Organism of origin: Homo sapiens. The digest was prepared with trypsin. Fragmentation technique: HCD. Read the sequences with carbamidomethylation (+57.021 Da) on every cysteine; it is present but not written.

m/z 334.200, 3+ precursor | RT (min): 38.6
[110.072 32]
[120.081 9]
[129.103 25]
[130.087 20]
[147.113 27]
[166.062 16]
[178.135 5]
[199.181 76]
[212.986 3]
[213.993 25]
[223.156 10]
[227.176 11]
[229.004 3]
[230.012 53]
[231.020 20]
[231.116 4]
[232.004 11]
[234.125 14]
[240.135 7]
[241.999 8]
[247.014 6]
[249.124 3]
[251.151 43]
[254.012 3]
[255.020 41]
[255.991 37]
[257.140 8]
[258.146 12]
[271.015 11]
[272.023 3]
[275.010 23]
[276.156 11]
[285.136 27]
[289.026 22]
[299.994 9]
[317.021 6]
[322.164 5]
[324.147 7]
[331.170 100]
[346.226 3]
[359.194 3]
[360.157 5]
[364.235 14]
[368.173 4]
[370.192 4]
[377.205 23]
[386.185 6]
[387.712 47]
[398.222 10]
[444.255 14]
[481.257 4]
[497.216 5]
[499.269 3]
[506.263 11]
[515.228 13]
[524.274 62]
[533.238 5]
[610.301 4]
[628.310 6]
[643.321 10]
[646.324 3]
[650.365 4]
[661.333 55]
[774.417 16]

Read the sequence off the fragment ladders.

Given a precursor m/z of 334.200 and a charge of 3+, the neutral mass equals 999.578 Da.

Beginning at water plus a proton (19.018), read the y ions from the C-terminus:
y1 147.113: +128.095 = K
y2 276.156: +129.043 = tentatively E
y3 377.205: +101.049 = T
y4 524.274: +147.069 = F
y5 661.333: +137.059 = H
y6 774.417: +113.084 = L/I
The gap from the last y ion to the whole peptide (MH+) is 226.17, which corresponds to tentatively L/I + L/I

Together the steps give [226.17]LHFT[129.043]K, with each open stretch written as its mass. Leu and Ile weigh the same, so both are written L.

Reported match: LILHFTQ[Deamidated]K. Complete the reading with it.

LI accounts for the 226.17 gap (calc. 226.168).
Q[Deamidated] accounts for the 129.043 gap (calc. 129.043).
Total: 999.575 Da calculated, 999.578 Da from the precursor.

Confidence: 99%
Ion assignments: imm H = 110.072, imm F = 120.081, y1-H2O = 129.103, y1-NH3 = 130.087, y1 = 147.113, a2 = 199.181, int. LH-CO = 223.156, b2 = 227.176, int. FT-H2O = 231.116, int. FT = 249.124, int. LH = 251.151, int. HF-CO = 257.140, y2-H2O = 258.146, y2 = 276.156, int. HF = 285.136, y5-H2O++ = 322.164, y5++ = 331.170, y3-H2O = 359.194, int. ILH = 364.235, int. HFT-H2O = 368.173, y3 = 377.205, int. HFT = 386.185, y6++ = 387.712, int. LHF = 398.222, y7++ = 444.255, int. LHFT = 499.269, y4-H2O = 506.263, int. HFTQ[Deamidated] = 515.228, y4 = 524.274, y5-H2O = 643.321, y5 = 661.333, y6 = 774.417